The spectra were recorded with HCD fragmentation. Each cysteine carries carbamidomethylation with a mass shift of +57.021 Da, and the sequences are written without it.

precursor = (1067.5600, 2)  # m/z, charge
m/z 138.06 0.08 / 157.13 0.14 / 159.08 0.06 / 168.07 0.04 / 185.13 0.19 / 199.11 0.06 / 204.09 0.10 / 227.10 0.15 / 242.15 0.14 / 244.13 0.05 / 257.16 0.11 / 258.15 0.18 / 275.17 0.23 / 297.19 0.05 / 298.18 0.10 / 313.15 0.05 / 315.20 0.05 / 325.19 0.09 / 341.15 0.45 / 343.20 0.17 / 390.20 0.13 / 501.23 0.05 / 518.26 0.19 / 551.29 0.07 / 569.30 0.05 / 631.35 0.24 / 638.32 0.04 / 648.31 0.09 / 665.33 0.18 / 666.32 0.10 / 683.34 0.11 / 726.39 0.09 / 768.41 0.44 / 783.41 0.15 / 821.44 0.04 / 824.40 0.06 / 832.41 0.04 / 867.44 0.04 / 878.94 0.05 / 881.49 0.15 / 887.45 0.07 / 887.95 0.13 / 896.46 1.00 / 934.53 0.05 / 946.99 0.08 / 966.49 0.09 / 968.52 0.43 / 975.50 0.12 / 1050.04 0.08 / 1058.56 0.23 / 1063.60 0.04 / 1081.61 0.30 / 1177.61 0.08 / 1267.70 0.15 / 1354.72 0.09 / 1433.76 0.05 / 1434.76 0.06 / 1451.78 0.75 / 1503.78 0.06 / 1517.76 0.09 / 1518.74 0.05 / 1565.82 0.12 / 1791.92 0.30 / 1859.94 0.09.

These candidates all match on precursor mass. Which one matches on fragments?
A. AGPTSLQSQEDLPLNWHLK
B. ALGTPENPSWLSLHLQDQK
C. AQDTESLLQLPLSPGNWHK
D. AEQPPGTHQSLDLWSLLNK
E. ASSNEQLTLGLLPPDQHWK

ALGTPENPSWLSLHLQDQK, option B. Matched ions (b and y): 0 for A, 25 for B, 0 for C, 1 for D and 1 for E.

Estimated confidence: 99%
Annotated peaks:
a2	157.13
GT internal	159.08
b2	185.13
TP internal	199.11
PE internal	227.10
b3	242.15
y2-18	257.16
y2-17	258.15
y2	275.17
a4	315.20
b4-18	325.19
PEN internal	341.15
b4	343.20
y3	390.20
y4-17	501.23
y4	518.26
b6-18	551.29
b6	569.30
y5	631.35
b7-18	665.33
b7	683.34
y12^2+	726.39
y6	768.41
y13^2+	783.41
y7	881.49
y15-18^2+	887.45
y15-17^2+	887.95
y15^2+	896.46
y16^2+	946.99
y17-18^2+	966.49
y8	968.52
y17^2+	975.50
precursor-18^2+	1058.56
y9-18	1063.60
y9	1081.61
y10	1267.70
y11	1354.72
y12-18	1433.76
y12-17	1434.76
y12	1451.78
b14	1503.78
y13	1565.82
y15	1791.92
b17	1859.94